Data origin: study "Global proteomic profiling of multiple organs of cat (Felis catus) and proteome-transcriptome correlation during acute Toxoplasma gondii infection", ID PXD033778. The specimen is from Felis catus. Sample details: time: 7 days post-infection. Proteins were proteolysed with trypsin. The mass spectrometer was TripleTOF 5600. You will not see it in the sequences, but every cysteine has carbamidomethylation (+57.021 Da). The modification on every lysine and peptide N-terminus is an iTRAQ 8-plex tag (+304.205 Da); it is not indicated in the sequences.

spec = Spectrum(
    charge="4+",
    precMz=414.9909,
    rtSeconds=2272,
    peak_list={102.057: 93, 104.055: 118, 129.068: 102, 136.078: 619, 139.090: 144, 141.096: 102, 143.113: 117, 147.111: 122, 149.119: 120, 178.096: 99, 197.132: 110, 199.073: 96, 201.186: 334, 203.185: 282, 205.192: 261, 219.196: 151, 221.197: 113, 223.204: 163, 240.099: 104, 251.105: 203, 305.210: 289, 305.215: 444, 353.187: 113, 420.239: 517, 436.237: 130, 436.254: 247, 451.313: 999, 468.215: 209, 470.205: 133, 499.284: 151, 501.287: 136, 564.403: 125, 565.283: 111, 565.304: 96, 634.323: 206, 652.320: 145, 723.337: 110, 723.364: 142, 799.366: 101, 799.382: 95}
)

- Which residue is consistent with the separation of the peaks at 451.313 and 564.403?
  The spacing comes out at 113.090. That corresponds to leucine or isoleucine (L/I), residue mass 113.084.

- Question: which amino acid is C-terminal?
  K, lysine.

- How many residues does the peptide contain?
  9 residues in total.

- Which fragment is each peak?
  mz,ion
104.055,M immonium
305.215,intact tag
436.254,b1
451.313,y1
564.403,y2
565.304,b2
634.323,b3-H2O
652.320,b3
723.364,b4

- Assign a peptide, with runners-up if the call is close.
  MESALEQLK (confidence 0.99)

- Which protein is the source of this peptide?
  Transaldolase (TALDO1, A0ABI7W701), residues 11 to 19.

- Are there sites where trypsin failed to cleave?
  Zero missed sites.

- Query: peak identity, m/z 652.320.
  m/z 652.320 = b3; the first 3 residues (MES), charge 1+.